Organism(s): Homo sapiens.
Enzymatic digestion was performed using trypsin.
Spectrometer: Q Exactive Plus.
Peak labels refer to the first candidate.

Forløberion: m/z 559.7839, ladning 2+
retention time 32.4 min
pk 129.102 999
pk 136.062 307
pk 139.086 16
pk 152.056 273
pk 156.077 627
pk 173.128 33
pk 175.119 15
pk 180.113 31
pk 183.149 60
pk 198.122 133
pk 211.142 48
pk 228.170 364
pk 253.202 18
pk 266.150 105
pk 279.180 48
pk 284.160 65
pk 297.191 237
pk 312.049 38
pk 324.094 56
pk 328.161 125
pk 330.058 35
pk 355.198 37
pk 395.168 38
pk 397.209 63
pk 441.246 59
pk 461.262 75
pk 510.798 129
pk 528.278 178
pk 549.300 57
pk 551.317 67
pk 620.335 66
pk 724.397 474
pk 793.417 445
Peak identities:
- y1, 156.077
- y7, 724.397
- y8-H3PO4, 793.417
- b2, 228.170
- b3-H3PO4, 297.191
- y5, 528.278
- parent-H3PO4^2, 510.798
- y3, 328.161
- int. PVS-H2O, 266.150
- y9-H3PO4^2, 461.262
- int. PVS, 284.160
- y8-H3PO4^2, 397.209
- y4, 441.246
- b2-NH3, 211.142
- b3, 395.168
Match: VKS(ph)PVSLTAH, probability 0.99
Modified residues: phosphorylation on S3; Molecular formula: C46H80N13O17P; Precursor error: -0.0 ppm; Bonds covered: 6 of 9; From protein: Retinoblastoma-like protein 1 (RBL1, P28749); Residues: 747-756; Neutral mass: 1117.553 Da; Order taken from the database: V1-K2, P4-V5, T8-A9